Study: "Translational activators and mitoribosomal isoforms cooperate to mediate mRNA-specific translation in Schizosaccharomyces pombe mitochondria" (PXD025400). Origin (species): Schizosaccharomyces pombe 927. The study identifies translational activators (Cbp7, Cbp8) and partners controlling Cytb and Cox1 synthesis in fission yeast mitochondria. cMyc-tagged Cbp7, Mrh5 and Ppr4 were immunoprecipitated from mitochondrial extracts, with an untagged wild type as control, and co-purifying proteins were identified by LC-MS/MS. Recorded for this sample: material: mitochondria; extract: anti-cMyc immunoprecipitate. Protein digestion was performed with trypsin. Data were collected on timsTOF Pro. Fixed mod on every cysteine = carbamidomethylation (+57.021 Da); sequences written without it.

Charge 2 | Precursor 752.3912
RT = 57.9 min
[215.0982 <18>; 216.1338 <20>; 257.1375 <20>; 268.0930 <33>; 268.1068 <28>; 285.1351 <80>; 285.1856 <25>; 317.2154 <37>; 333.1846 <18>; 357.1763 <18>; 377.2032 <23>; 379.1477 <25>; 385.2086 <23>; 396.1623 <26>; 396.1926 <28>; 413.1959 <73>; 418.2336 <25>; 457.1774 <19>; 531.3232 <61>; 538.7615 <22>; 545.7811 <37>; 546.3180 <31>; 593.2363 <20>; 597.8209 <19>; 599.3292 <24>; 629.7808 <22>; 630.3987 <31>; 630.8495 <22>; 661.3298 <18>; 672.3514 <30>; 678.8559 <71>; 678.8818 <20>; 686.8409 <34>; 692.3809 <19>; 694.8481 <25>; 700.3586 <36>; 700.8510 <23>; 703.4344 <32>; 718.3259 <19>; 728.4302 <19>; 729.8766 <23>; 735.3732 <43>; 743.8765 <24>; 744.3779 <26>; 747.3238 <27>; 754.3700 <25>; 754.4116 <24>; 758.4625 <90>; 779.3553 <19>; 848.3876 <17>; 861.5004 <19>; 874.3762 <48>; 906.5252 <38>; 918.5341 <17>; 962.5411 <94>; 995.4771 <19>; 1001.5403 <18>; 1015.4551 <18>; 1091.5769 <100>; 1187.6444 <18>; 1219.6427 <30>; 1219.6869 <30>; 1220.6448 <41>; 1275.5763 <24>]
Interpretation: FHQEGFQVLATAR
Confidence in the match: very strong, 99%
Molecular formula: C68H102N20O19; Matched intensity: 42%; Bonds covered: 8 of 12; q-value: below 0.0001; Species: Schizosaccharomyces pombe; Order not fixed by the main ion series: G5-F6, A10-R13
Peak assignments: y4 = 418.2336, y5 = 531.3232, y6 = 630.3987, y7 = 758.4625, y9 = 962.5411, y10 = 1091.5769, y11 = 1219.6427, y12++ = 678.8559, b2 = 285.1351, b3 = 413.1959, b7 = 874.3762, b3-NH3 = 396.1623, a2 = 257.1375, precursor-NH3++ = 743.8765, precursor-NH3++ isotope = 744.3779, y11 isotope = 1220.6448